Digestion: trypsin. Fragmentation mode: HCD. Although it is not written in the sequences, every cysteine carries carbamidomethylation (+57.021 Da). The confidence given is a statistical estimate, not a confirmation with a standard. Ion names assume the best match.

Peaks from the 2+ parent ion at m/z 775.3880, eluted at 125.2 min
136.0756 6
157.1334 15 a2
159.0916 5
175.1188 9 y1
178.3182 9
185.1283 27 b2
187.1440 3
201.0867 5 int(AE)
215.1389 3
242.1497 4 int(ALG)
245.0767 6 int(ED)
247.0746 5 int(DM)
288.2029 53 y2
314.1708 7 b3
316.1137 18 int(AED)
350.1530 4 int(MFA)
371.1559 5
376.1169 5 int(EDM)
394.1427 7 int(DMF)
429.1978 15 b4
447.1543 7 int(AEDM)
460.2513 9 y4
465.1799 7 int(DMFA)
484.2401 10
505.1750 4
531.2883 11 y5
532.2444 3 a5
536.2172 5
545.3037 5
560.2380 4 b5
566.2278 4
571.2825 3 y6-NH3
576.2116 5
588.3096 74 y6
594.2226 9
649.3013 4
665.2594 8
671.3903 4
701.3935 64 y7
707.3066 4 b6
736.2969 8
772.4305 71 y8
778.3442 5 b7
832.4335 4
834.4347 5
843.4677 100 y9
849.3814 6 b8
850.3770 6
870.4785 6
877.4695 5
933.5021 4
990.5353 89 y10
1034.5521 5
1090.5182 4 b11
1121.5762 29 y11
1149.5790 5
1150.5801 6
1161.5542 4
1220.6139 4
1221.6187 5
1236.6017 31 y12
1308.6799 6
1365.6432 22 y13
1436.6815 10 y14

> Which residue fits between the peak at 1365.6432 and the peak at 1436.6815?
The gap equals 71.0383 and corresponds to alanine (A), which has a residue mass of 71.0371.

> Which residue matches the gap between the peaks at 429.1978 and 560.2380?
The interval measures 131.0402 and matches methionine (M), residue mass 131.0405.

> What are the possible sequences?
1) IAEDMFAALGAGDLR, probability 99%